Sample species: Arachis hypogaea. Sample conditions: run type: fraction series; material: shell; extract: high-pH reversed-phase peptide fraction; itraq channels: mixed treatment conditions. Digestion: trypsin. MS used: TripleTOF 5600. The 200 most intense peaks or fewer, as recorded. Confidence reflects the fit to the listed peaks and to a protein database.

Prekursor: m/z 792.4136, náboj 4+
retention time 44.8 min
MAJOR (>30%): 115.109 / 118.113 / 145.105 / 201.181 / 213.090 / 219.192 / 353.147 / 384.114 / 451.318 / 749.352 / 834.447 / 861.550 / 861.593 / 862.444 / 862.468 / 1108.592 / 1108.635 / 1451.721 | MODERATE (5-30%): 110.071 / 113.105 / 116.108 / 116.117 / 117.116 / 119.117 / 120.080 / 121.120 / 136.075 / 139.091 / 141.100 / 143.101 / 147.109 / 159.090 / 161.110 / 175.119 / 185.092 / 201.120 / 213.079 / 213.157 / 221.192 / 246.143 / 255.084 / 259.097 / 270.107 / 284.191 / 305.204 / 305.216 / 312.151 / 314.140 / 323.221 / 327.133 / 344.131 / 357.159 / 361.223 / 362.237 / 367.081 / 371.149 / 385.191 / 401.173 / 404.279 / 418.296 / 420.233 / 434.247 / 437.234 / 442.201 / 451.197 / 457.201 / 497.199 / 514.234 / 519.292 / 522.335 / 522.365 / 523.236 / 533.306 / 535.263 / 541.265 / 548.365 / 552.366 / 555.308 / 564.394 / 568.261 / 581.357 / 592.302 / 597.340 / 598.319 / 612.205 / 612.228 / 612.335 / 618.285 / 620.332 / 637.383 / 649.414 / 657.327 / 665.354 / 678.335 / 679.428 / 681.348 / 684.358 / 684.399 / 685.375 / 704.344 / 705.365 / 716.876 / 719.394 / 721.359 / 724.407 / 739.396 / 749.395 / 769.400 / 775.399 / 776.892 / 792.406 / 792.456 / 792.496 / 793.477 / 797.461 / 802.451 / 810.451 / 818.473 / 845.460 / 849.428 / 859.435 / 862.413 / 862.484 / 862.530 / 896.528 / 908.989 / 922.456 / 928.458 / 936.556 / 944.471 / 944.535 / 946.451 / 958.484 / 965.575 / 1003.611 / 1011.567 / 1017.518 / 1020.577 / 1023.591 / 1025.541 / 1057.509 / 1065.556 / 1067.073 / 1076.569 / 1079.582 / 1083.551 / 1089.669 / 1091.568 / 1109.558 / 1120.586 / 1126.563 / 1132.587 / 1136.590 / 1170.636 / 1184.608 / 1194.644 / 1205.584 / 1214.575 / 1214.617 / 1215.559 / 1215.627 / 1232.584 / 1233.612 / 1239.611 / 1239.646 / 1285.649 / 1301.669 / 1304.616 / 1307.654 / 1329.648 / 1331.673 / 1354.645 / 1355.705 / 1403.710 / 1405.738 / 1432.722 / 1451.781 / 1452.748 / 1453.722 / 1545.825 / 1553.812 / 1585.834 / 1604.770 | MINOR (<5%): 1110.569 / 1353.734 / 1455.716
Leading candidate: (itraq8)-GEEEIPDGTVAVLTPDMPDVLSHVSVR
ID confidence: 99%
Formula: C130[13C]7H224N35[15N]O47S
Calculated mass: 3165.6170 Da
Precursor error: +2.6 ppm
Explained intensity: 26%
Source protein: Uncharacterized protein (Ahy_B03g062802, A0A444ZVR5)
Measured neutral mass: 3165.625 Da
Labelled peaks: immonium H at 110.071 | reporter ion at 113.105 | reporter ion at 115.109 | reporter ion at 116.108 | reporter ion at 116.117 | reporter ion at 117.116 | reporter ion at 118.113 | reporter ion at 119.117 | reporter ion at 121.120 | y1 at 175.119 | int PDG at 270.107 | y3 at 361.223 | b1 at 362.237 | int PDGTVA at 541.265 | y5 at 597.340 | y11++ at 620.332 | b4 at 749.352 | y14++ at 776.892 | precursor++++ at 792.406 | y7 at 797.461 | a5 at 834.447 | b5 at 862.444 | y8 at 896.528 | y9 at 1011.567 | y10-NH3 at 1091.568 | y10 at 1108.592 | b9-H2O at 1214.575 | b9 at 1232.584 | y11 at 1239.646 | y25-H2O++ at 1329.648 | b10 at 1331.673 | b24++ at 1403.710 | y13 at 1451.721